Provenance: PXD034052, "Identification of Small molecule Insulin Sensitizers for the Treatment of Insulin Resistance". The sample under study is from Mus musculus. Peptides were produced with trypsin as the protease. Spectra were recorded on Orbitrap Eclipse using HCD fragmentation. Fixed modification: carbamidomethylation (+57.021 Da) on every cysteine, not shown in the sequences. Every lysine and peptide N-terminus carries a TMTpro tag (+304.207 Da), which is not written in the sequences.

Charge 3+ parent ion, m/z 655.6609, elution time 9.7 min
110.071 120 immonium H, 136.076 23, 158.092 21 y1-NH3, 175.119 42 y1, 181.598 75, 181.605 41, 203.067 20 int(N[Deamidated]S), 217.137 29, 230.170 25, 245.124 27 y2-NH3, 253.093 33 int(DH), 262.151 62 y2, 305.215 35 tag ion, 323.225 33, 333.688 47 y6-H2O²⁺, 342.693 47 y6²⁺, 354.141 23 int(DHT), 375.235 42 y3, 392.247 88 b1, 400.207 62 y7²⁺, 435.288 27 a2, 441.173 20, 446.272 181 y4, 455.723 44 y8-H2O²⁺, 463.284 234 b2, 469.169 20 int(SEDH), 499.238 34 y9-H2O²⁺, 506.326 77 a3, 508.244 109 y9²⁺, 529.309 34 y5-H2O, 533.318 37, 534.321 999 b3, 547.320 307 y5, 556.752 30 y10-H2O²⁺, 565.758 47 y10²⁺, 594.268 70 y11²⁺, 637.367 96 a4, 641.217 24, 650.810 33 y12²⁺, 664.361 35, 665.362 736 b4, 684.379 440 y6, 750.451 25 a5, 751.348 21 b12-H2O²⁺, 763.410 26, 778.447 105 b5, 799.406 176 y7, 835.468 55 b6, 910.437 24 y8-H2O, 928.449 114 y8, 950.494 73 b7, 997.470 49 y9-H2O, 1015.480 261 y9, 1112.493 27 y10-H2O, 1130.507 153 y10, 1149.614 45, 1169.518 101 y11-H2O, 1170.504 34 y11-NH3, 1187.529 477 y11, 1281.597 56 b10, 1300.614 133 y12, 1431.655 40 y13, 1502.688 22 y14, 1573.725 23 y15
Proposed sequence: SAAMLGN[Deamidated]SEDHTALSR (almost certain, 99%)
Mods: deamidation on N7 | Molecular formula: C74[13C]7H134N22[15N]2O30S | Calculated monoisotopic mass: 1963.9594 Da | Intensity explained: 94% | Protein's organism: Mus musculus | Observed mass: 1963.961 Da | Order taken from the database: none